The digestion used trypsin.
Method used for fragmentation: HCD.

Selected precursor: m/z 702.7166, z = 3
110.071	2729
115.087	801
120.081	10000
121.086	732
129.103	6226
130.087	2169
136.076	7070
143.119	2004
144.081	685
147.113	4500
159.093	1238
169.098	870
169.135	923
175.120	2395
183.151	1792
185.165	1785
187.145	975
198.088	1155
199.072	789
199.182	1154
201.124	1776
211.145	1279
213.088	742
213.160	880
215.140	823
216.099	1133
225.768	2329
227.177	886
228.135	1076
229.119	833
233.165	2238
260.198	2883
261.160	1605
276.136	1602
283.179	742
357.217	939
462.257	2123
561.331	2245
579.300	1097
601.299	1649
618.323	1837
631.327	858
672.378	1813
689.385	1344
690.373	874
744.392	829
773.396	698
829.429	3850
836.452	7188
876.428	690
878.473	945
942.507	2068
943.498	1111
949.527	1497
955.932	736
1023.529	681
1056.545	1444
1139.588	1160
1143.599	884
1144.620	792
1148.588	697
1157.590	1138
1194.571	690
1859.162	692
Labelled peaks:
y1 147.113
y2 260.198
y4 462.257
y5 561.331
y6 689.385
y7 836.452
y8 949.527
b3 357.217
b5 618.323
b8 829.429
b9 942.507
b10 1056.545
b11 1157.590
b11++ 579.300
b14++ 773.396
y1-H2O 129.103
y1-NH3 130.087
b5-NH3 601.299
b11-H2O 1139.588
int. TI-CO 187.145
int. NT-H2O 198.088
int. LD-CO 201.124
int. TI 215.140
int. NT 216.099
int. IN 228.135
int. LD 229.119
int. IF-CO 233.165
int. IF 261.160
int. FQ 276.136
Imm-F 120.081
Imm-F M+1 121.086
Leading candidate: KLDFNPGGINTIFQVSDLK
Estimated probability: 90%
Also possible: none found
Modified residues: none | Molecular formula: C96H152N24O29 | Error: +5.8 ppm | Share of listed intensity explained: 62% | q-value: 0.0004 | Neutral mass: 2105.128 Da | Residues whose order the peaks leave open: K1-D3, F4-N5, P6-G8, S16-D17